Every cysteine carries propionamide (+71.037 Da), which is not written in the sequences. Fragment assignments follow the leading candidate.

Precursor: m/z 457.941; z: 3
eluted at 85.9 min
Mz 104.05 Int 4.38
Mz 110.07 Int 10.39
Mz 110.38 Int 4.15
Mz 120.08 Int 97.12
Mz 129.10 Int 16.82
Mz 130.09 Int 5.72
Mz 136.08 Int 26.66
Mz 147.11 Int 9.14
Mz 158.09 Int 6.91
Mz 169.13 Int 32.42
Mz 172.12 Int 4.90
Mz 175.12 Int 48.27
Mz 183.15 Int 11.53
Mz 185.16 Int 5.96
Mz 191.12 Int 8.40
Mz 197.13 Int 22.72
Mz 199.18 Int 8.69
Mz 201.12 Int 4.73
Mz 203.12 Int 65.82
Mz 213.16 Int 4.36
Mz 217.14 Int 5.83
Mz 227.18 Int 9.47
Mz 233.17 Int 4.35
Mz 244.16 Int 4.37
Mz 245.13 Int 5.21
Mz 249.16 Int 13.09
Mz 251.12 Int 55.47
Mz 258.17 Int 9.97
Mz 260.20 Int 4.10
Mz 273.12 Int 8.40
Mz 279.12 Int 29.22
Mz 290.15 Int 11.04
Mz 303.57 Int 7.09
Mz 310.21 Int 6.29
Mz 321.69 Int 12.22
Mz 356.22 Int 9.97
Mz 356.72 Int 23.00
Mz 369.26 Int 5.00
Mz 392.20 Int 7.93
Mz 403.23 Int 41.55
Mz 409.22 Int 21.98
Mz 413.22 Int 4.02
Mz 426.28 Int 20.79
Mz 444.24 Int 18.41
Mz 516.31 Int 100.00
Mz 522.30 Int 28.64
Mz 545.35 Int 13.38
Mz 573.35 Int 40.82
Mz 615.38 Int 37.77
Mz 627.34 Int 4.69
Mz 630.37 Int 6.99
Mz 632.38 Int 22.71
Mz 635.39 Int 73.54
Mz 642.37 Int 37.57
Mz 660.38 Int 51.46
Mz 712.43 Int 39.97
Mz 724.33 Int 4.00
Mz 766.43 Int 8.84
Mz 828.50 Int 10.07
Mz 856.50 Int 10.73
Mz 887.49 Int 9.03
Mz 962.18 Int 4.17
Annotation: 516.31 = y4, 120.08 = b2-NH3^2, 660.38 = b6, 175.12 = y1, 403.23 = y3, 573.35 = b5, 712.43 = y6, 615.38 = y5, 642.37 = b6-H2O, 169.13 = PV-CO internal, 356.72 = y6^2, 197.13 = PV internal, 632.38 = a6, 426.28 = b4, 545.35 = a5, 321.69 = b6-H2O^2, 290.15 = y2, 856.50 = b8, 227.18 = II internal, 199.18 = II-CO internal, 273.12 = y2-NH3, 158.09 = y1-NH3, 310.21 = PVI internal, 185.16 = VL-CO internal, 369.26 = b3, 213.16 = VL internal
Suggested sequence: RVLGFSPVIIDR - firm, 99%
Elemental formula: C63H106N18O16
Intensity explained: 58%
Backbone bonds with an ion: 9 of 11
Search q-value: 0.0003
Precursor neutral mass: 1370.801 Da

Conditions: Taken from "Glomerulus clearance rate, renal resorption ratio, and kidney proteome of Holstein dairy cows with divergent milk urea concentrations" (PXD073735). Derived from Bos taurus. Sample details: strain: German Holstein; material: kidney cortex and medulla; medium: total mixed ration, 15% crude protein. Digestion: trypsin. Measured on Q Exactive HF.